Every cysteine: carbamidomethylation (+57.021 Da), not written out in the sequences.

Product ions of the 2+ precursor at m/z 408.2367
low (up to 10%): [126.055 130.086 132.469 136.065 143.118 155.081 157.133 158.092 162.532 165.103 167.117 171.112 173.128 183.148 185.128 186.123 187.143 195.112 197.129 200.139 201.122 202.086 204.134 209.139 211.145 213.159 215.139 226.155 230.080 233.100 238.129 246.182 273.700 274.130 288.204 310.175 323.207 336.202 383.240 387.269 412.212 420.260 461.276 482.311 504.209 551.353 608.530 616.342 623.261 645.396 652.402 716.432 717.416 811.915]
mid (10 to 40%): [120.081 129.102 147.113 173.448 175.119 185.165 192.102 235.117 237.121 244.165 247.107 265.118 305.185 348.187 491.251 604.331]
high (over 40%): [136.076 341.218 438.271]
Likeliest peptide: YTIPPPK
Assignment confidence: very strong, 99%
Mass error: -0.1 ppm; Bond coverage: 6 of 6; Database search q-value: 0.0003; Observed mass: 814.459 Da; Specificity: one end was not made by the enzyme
Explained peaks:
| m/z | ion |
|---|---|
| 438.271 | y4 |
| 341.218 | y3 |
| 136.076 | immonium Y |
| 244.165 | y2 |
| 237.121 | a2 |
| 129.102 | y1-H2O |
| 247.107 | b2-H2O |
| 147.113 | y1 |
| 265.118 | b2 |
| 195.112 | int. PP |
| 551.353 | y5 |
| 130.086 | y1-NH3 |
| 226.155 | y2-H2O |
| 187.143 | int. TI-CO |
| 323.207 | y3-H2O |
| 420.260 | y4-H2O |
| 215.139 | int. TI |
| 183.148 | int. IP-CO |
| 652.402 | y6 |
| 211.145 | int. IP |
| 167.117 | int. PP-CO |
| 197.129 | int. TI-H2O |

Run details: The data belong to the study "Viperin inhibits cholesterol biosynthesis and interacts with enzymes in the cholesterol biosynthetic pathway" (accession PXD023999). Species sampled: Homo sapiens. Recorded for this sample: strain: HEK293T; material: cells; genotype: 3x-FLAG empty vector; treatment: anti-FLAG pull-down; extract: anti-FLAG immunoprecipitation. Enzyme used for proteolysis: trypsin. Data were collected with HCD fragmentation on Orbitrap Fusion.